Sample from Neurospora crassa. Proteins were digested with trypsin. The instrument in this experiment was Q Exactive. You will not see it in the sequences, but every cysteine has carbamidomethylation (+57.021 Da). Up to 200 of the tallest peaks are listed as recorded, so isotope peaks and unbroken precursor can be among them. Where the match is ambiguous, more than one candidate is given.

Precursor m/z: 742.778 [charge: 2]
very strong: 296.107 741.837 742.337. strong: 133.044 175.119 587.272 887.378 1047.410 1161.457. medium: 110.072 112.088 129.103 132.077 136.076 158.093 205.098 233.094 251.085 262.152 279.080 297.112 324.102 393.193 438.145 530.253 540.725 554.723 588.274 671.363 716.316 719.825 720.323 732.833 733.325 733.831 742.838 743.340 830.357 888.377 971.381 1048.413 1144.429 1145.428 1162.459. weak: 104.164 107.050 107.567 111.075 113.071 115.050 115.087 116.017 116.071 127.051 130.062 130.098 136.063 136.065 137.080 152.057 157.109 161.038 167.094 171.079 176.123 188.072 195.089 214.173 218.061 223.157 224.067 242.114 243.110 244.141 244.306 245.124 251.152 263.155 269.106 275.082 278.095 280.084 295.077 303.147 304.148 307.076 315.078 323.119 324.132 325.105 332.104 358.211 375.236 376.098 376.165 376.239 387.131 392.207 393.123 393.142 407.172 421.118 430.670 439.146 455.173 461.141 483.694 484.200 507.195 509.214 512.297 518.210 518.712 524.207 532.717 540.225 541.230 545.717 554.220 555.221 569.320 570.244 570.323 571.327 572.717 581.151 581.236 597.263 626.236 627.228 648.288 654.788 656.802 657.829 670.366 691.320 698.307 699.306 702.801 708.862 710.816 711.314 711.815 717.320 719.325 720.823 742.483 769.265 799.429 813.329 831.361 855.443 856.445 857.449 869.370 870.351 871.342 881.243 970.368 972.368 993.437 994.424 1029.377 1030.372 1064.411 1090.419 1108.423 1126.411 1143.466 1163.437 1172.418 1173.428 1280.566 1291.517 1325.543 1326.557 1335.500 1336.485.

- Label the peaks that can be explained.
  imm. H 110.072, imm. H M+1 111.075, imm. R-NH3 112.088, a1 133.044, imm. Y 136.076, imm. Y M+1 137.080, y1-H2O 157.109, y1-NH3 158.093, internal GH-CO 167.094, y1 175.119, y1 M+1 176.123, internal GH 195.089, internal CG 218.061, y2-H2O 244.141, y2-NH3 245.124, y2 262.152, y2 M+1 263.155, internal HM 269.106, internal NC 275.082, a2 296.107, a2 M+1 297.112, b2 324.102, internal EGH 324.132, b2 M+1 325.105, internal NCG 332.104, y3-NH3 376.165, y3 393.193, y7-NH3 2+ 407.172, b3-NH3 421.118, b3 438.145, b3 M+1 439.146, internal EGHM 455.173, y9 2+ 524.207, y4 530.253, y5-NH3 570.244, y10-NH3 2+ 572.717, b4-NH3 581.151, y10 2+ 581.236, y5 587.272, y5 M+1 588.274, y6-H2O 698.307, y6-H2O M+1 699.306, y6 716.316, y6 M+1 717.320, y7-NH3 813.329, y7 830.357, y7 M+1 831.361, y8-H2O 869.370, y8-NH3 870.351, y8 887.378, y8 M+1 888.377, y9-NH3 1030.372, y9 1047.410, y9 M+1 1048.413, y10-NH3 1144.429, y10-NH3 M+1 1145.428, y10 1161.457, y10 M+1 1162.459

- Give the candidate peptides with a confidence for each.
  CYNCGNEGHMSR
ID confidence: 0.99
Other contenders: none in contention